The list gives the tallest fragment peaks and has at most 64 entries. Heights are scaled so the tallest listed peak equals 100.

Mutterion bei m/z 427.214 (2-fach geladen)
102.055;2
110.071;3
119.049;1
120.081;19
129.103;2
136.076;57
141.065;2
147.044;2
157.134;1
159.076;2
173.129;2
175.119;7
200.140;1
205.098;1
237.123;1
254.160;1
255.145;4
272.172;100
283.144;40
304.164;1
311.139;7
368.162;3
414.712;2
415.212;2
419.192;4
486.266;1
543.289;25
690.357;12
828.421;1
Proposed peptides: {"YFGVDPR": "99%"}
Modifications: none | Monoisotopic mass: 852.4130 Da | Backbone bonds with an ion: 5 of 6 | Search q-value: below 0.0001 | From protein: Polyribonucleotide nucleotidyltransferase (pnp, F0RB86) | Organism: Cellulophaga lytica | Precursor neutral mass: 852.413 Da | Stretches of unproven order: V4-D5
Interpreted peaks: 175.119 = y1, 272.172 = y2, 486.266 = y4, 543.289 = y5, 690.357 = y6, 311.139 = b2, 368.162 = b3, 254.160 = y2-H2O, 255.145 = y2-NH3, 283.144 = a2, 205.098 = FG internal, 304.164 = FGV internal, 419.192 = FGVD internal, 120.081 = imm. F, 136.076 = imm. Y

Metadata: Species listed for the study: Cellulophaga lytica and Pseudosulfitobacter pseudonitzschiae. Sample details: material: cells from agar colonies; medium: RMAR agar (1.2% agar). Digestion of the proteins employed trypsin. Precursors were fragmented using HCD; instrument: Orbitrap Exploris 480.